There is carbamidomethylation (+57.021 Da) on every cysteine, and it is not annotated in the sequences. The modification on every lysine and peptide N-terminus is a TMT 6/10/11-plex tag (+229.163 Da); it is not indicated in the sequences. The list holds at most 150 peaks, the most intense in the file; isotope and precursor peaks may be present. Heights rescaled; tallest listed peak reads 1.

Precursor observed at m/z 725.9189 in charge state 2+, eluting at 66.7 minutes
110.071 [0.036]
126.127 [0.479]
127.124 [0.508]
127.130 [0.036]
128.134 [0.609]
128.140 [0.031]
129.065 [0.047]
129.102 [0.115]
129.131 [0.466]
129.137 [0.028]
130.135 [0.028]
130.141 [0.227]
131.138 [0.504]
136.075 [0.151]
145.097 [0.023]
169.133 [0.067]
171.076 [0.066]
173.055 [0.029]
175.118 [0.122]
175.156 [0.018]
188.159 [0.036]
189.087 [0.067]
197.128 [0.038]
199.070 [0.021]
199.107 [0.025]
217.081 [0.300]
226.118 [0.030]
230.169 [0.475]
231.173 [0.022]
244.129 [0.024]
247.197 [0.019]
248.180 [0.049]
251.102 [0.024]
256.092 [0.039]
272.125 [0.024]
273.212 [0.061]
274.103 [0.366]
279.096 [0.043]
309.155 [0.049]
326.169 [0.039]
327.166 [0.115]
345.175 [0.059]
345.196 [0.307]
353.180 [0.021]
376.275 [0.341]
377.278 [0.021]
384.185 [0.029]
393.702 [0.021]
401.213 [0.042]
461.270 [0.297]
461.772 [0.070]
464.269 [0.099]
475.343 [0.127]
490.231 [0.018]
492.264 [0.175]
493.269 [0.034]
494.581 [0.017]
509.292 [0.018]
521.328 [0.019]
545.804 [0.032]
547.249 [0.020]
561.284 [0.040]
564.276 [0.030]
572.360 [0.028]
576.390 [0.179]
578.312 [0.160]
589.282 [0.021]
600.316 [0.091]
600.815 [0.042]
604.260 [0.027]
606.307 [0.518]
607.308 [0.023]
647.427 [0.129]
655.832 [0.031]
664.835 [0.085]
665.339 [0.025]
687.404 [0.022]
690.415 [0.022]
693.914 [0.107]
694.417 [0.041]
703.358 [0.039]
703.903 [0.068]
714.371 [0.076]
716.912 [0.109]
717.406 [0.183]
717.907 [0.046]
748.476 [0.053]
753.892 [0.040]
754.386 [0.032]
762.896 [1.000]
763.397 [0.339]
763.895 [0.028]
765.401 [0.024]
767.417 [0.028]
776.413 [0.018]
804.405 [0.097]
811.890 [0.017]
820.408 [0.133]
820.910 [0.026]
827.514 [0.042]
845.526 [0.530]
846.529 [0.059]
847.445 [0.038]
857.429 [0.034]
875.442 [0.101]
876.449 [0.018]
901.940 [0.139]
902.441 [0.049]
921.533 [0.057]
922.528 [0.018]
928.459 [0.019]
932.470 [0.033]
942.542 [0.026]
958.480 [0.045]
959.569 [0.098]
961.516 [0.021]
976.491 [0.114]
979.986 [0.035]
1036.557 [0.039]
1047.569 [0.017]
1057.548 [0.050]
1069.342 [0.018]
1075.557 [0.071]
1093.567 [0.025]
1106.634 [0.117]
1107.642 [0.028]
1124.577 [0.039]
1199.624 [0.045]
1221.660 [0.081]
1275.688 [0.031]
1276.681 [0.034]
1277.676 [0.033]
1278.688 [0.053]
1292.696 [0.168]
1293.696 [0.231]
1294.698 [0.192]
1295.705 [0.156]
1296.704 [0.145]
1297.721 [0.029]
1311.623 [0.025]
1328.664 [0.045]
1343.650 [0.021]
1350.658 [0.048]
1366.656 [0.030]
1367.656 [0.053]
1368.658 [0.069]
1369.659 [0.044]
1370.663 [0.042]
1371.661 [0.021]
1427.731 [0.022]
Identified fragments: 126.13 (reporter); 127.12 (reporter); 127.13 (reporter); 128.13 (reporter); 128.14 (reporter); 129.13 (reporter); 129.14 (reporter); 130.14 (reporter); 130.14 (reporter); 131.14 (reporter); 230.17 (intact tag); 231.17 (intact tag isotope); 345.20 (b1); 376.28 (y1); 377.28 (y1 isotope); 384.19 (int(NPTA)); 464.27 (a2); 475.34 (y2); 492.26 (b2); 493.27 (b2 isotope); 576.39 (y3); 578.31 (a3); 589.28 (b3-NH3); 606.31 (b3); 607.31 (b3 isotope); 647.43 (y4); 703.36 (b4); 716.91 (precursor-H2O++); 717.41 (precursor-NH3++); 717.91 (precursor-NH3++ isotope); 748.48 (y5); 776.41 (a5); 804.41 (b5); 827.51 (y6-H2O); 845.53 (y6); 846.53 (y6 isotope); 847.45 (a6); 857.43 (b6-H2O); 875.44 (b6); 876.45 (b6 isotope); 942.54 (y7-NH3); 958.48 (b7-H2O); 959.57 (y7); 976.49 (b7); 1047.57 (a8); 1057.55 (b8-H2O); 1075.56 (b8); 1106.63 (y8); 1107.64 (y8 isotope)
Leading candidate: DFNPTATVK
How sure: secure
Theoretical neutral mass: 1449.8233 Da | Error: -0.1 ppm | Precursor neutral mass: 1449.823 Da

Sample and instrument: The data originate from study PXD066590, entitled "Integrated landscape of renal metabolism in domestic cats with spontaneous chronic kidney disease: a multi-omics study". Organism of origin: Felis catus. Conditions of this sample: material: kidney cortex. The digest was prepared with trypsin. Tandem mass spectra were obtained on Orbitrap Fusion Lumos.